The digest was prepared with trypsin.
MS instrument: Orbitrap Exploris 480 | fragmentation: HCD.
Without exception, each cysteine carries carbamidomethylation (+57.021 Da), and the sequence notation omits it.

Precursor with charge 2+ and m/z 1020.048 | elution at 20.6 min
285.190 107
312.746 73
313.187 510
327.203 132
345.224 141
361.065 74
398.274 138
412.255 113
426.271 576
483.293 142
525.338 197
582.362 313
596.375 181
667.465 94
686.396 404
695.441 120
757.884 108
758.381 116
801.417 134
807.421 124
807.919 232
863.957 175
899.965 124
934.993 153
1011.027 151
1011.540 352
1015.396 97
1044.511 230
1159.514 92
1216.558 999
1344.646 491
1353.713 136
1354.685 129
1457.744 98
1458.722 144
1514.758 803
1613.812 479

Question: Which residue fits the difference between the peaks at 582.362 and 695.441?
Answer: Difference 113.079, in line with leucine or isoleucine (L/I) (residue mass 113.084).

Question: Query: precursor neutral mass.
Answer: 2038.081 Da, where the mass equals 2 times (m/z − 1.00728).

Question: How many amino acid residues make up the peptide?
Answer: 20 residues long.

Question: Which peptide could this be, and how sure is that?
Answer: VAAAIVGLKGDNEDQNVGIR [firm, 99%]

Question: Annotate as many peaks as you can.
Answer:
1216.56  y11+
1514.76  y14+
426.27  b5+
313.19  b4+
1344.65  y12+
1613.81  y15+
686.40  y6+
1011.54  parent-NH3++
582.36  b7+
807.92  y15++ isotope
1044.51  y9+
525.34  b6+
863.96  y16++
934.99  y18++
1011.03  parent-H2O++
345.22  y3+
398.27  a5+
1353.71  b14+
801.42  y7+
327.20  internal-AAAI
807.42  y15++
695.44  b8+
758.38  y14++ isotope
757.88  y14++
285.19  a4+
1457.74  y13+
1159.51  y10+

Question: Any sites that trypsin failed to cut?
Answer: Count: 1. Location: after K9.

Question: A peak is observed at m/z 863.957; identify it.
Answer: At m/z 863.957 the ion is y16++, which denotes the last 16 residues (IVGLKGDNEDQNVGIR), charge 2+.

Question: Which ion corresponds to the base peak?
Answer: The peak at m/z 1216.558 comes from y11+, that is, the last 11 residues (GDNEDQNVGIR), charge 1+.